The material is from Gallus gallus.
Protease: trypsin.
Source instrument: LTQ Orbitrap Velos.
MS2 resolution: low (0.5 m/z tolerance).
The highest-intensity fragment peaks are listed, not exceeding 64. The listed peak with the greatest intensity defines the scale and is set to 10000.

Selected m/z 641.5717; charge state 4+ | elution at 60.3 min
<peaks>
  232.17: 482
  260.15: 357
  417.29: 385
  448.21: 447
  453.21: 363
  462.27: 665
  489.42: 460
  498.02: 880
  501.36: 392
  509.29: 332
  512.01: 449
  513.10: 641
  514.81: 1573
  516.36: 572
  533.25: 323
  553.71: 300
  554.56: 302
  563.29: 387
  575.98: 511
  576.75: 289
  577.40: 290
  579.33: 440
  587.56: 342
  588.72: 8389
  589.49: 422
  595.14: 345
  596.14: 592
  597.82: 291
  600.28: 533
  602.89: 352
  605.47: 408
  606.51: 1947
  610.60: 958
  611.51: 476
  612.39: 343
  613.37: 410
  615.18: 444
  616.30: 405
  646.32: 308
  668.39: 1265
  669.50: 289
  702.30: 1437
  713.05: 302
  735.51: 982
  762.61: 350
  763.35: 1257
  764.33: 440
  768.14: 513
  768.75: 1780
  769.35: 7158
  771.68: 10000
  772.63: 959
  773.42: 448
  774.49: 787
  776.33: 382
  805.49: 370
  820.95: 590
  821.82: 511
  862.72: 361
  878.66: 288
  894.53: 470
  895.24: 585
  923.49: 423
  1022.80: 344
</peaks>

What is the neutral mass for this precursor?
That works out to 2562.258 Da: (m/z − 1.00728) × 4.

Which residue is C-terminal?
It is arginine (R).

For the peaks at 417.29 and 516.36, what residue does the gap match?
Spacing 99.07 -> valine (V), residue mass 99.07.

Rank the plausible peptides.
- C(+57.02)VTVTSKFVPSKDNPEEEVLER | 0.99

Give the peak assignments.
{"a2": 232.17, "b2": 260.15, "y3": 417.29, "y13^3+": 514.81, "y4": 516.36, "y18^3+": 702.30, "y19^3+": 735.51, "y20^3+": 768.75, "y13^2+": 771.68, "y6": 774.49, "b7": 776.33, "y14^2+": 820.95, "y15^2+": 894.53, "b8": 923.49}

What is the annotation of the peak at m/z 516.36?
The peak at m/z 516.36 is the ion y4, which here means the last 4 residues (VLER), charge 1+.

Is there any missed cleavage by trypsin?
2 in total, after K7 and K12.